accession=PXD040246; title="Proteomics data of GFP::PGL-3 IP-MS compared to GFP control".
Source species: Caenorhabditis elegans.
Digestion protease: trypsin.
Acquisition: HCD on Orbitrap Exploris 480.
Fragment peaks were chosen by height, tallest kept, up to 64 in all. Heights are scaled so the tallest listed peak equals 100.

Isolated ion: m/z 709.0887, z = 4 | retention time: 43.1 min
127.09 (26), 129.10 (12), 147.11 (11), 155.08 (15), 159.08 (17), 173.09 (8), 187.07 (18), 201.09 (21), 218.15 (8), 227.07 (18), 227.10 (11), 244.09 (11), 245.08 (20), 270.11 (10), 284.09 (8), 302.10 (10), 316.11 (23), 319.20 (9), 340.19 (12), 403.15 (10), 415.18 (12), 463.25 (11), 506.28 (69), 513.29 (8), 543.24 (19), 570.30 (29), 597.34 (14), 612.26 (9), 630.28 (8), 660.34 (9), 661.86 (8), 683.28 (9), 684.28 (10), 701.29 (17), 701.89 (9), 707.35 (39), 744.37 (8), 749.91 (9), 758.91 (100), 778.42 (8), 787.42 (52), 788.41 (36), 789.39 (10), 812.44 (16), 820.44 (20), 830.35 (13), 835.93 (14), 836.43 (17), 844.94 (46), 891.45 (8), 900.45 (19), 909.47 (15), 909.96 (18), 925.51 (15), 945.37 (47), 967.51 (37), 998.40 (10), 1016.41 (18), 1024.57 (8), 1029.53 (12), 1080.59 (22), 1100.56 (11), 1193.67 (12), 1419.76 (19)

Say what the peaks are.
m/z 127.09: int. GP-CO
m/z 129.10: y1-H2O
m/z 147.11: y1
m/z 155.08: int. GP
m/z 159.08: int. SA
m/z 173.09: int. TA
m/z 187.07: int. GE
m/z 201.09: int. AE
m/z 218.15: y2
m/z 227.07: int. ED-H2O
m/z 244.09: int. DQ
m/z 245.08: int. ED
m/z 270.11: int. DGP
m/z 284.09: int. GED-H2O
m/z 302.10: int. GED
m/z 316.11: int. AED
m/z 319.20: y3
m/z 340.19: int. PEL
m/z 403.15: int. SAED
m/z 415.18: b4
m/z 506.28: y14^3
m/z 543.24: b5
m/z 570.30: y6
m/z 597.34: y11^2
m/z 612.26: b6-H2O
m/z 630.28: b6
m/z 661.86: y12^2
m/z 684.28: b7-NH3
m/z 707.35: y7
m/z 749.91: y14-H2O^2
m/z 758.91: y14^2
m/z 778.42: y15-H2O^2
m/z 787.42: y15^2
m/z 820.44: y8
m/z 830.35: b8
m/z 835.93: y16-H2O^2
m/z 836.43: y16-NH3^2
m/z 844.94: y16^2
m/z 900.45: y17-H2O^2
m/z 967.51: y9
m/z 998.40: b10-H2O
m/z 1016.41: b10
m/z 1080.59: y10
m/z 1193.67: y11
m/z 1419.76: y13

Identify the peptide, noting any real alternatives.
1) IGEDQSAEDAEDGPPELLFIHGGHTAK (secure)